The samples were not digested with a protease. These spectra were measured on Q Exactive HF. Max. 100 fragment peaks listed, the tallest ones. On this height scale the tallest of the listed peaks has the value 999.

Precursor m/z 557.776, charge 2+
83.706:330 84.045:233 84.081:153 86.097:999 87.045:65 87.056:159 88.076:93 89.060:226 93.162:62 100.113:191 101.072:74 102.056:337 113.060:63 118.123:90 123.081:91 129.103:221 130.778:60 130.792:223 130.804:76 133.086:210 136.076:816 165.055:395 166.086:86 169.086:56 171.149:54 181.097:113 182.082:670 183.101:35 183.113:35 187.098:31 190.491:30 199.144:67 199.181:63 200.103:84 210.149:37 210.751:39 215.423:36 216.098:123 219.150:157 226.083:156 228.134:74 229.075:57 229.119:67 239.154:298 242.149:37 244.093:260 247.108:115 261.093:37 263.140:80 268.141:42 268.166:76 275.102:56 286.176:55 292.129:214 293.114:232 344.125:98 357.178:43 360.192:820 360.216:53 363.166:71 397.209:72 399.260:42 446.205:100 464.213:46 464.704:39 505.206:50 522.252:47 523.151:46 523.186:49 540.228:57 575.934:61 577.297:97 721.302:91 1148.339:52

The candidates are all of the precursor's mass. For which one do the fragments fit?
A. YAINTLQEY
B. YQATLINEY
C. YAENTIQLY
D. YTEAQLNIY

The answer is B, YQATLINEY. Compare the matched b and y ions: 1 for A, 5 for B, 1 for C and 1 for D.

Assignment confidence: 99%
Fragment annotation: 84.05 -> imm. E-H2O, 86.10 -> imm. L/I, 87.06 -> imm. N, 101.07 -> imm. Q, 102.06 -> imm. E, 136.08 -> imm. Y, 182.08 -> y1, 268.17 -> internal ATL-H2O, 275.10 -> b2-NH3, 286.18 -> internal ATL, 292.13 -> b2, 293.11 -> y2-H2O, 357.18 -> internal INE, 363.17 -> b3, 399.26 -> internal ATLI, 446.21 -> b4-H2O, 464.21 -> b4, 577.30 -> b5